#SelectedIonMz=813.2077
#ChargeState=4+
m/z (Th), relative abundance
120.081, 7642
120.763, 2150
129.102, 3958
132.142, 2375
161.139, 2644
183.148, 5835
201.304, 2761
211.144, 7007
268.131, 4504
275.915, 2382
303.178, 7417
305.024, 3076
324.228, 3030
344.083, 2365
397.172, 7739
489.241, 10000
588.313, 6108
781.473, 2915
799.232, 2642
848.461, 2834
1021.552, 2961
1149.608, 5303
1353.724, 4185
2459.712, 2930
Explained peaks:
* 303.178 = y2 +QR
* 489.241 = y4 +GE
* 588.313 = y5 +V
* 848.461 = y7 +FL
* 781.473 = b7
* 1353.724 = b13
* 324.228 = internal-ILP
* 120.081 = Imm-F
Possible sequences:
  KPELLVTPTSTADILPLIQAGATAFLVGEQR: toss-up
Neutral mass: 3248.802 Da

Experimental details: The biological source of the sample is Bacillus subtilis subsp. subtilis str. 168. Experimental condition: strain: 168. Cleavage enzyme: trypsin. Instrument = Q Exactive.